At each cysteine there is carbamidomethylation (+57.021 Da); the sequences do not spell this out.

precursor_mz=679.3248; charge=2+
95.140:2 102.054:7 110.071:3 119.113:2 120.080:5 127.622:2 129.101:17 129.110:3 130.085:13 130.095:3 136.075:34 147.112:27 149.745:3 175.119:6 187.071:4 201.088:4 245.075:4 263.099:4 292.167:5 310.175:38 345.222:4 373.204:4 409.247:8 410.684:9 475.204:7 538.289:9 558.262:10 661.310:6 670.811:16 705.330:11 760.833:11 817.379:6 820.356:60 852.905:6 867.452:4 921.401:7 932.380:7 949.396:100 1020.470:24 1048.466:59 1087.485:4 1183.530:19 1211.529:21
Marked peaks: 147.11 -> y1, 310.18 -> y2, 409.25 -> y3, 538.29 -> y4, 1087.49 -> y9, 558.26 -> b5, 705.33 -> b6, 820.36 -> b7, 410.68 -> b7²⁺, 949.40 -> b8, 475.20 -> b8²⁺, 1048.47 -> b9, 1211.53 -> b10, 129.10 -> y1-H2O, 130.09 -> y1-NH3, 292.17 -> y2-H2O, 932.38 -> b8-NH3, 921.40 -> a8, 1020.47 -> a9, 1183.53 -> a10, 670.81 -> parent-NH3²⁺, 245.08 -> internal DE, 102.05 -> Imm-E, 120.08 -> Imm-F, 136.08 -> Imm-Y
Top candidate: NRDTAFDEVYK (confidence 99%)
Mods: none
Calculated mass: 1356.6310 Da
Precursor mass error: +3.0 ppm
Share of listed intensity explained: 87%
Backbone bonds with an ion: 7 of 10
Protein: Glutamate/leucine/phenylalanine/valine dehydrogenase family protein (TGME49_249390, S8EVN8)
Species: Toxoplasma gondii
Neutral mass: 1356.635 Da
Order not fixed by the main ion series: N1-R2, D3-A5

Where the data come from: Sample: Toxoplasma gondii ME49. Sample conditions: strain: ME49; extract: in-gel tryptic digest. Protease: trypsin. Spectra from Orbitrap Eclipse.